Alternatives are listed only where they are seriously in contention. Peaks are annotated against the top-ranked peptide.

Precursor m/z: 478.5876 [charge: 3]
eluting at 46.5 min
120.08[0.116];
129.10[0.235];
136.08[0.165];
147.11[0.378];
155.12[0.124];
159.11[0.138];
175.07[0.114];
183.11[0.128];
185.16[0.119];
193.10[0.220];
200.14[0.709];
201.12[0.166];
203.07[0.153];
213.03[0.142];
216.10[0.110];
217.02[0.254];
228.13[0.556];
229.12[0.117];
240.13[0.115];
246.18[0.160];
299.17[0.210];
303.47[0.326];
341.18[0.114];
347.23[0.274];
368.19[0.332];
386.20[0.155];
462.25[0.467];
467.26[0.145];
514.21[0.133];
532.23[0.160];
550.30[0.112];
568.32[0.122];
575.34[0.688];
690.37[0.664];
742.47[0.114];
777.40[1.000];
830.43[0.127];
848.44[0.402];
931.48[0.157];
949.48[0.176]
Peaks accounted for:
| m/z | ion |
|---|---|
| 147.11 | y1 |
| 246.18 | y2 |
| 347.23 | y3 |
| 462.25 | y4 |
| 575.34 | y5 |
| 690.37 | y6 |
| 777.40 | y7 |
| 848.44 | y8 |
| 949.48 | y9 |
| 228.13 | b2 |
| 299.17 | b3 |
| 386.20 | b4 |
| 129.10 | y1-18 |
| 830.43 | y8-18 |
| 931.48 | y9-18 |
| 368.19 | b4-18 |
| 467.26 | b5-18 |
| 200.14 | a2 |
| 175.07 | SD-28 internal |
| 183.11 | VT-18 internal |
| 201.12 | VT internal |
| 203.07 | SD internal |
| 229.12 | DL internal |
Proposed sequence: NLASVTASDLDTVK (99%)
PTMs: none
Theoretical neutral mass: 1432.7409 Da
Protein match: Bifunctional phosphoribosylaminoimidazole carboxylase/phosphoribosylaminoimidazole succinocarboxamide synthetase (Paics, Q9I7S8)
Residues: 237-250
Protein's organism: Drosophila melanogaster
Neutral mass: 1432.741 Da
Order not shown by the fragments: N1-L2

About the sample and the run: The sample was taken from Drosophila melanogaster. Sample conditions: material: cultured cells; medium: Schneider's Drosophila medium; time: 48 h. The peptides come from proteins digested with trypsin. Acquisition details: instrument Q Exactive HF, fragmentation HCD.